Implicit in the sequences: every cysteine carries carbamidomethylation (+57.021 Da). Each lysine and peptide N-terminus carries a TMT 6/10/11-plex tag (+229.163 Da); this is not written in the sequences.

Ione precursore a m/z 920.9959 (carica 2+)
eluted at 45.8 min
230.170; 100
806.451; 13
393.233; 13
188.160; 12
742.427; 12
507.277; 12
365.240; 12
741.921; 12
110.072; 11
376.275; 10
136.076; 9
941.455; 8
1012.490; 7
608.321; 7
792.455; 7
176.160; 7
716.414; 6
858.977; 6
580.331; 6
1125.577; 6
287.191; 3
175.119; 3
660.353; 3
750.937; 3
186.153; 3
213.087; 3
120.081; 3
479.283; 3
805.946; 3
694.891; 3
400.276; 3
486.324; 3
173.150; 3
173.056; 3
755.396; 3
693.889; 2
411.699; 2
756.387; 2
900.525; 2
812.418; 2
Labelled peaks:
- 716.414: y4
- 900.525: y6
- 393.233: b1
- 507.277: b2
- 608.321: b3
- 755.396: b4
- 812.418: b5
- 941.455: b6
- 1012.490: b7
- 1125.577: b8
- 741.921: b9++
- 805.946: b10++
- 213.087: y2-H2O
- 365.240: a1
- 479.283: a2
- 580.331: a3
- 120.081: immonium F
- 136.076: immonium Y
- 230.170: cleaved tag
- 742.427: b9++ iso1
What it could be:
1. YNTFGEALKQPD | confident
Modified residues: only the fixed ones
Calculated mass: 1839.9773 Da
Error: -0.0 ppm
Explained intensity: 69%
Cleavages seen: 10 of 11
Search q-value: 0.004
Protein match: Carbonic anhydrase 3 (Ca3, P16015)
Protein positions: 127-138

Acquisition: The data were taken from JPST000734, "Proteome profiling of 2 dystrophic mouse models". The analysed material came from Mus musculus. Cleavage enzyme: trypsin. Instrument: Q Exactive (fragmentation by HCD).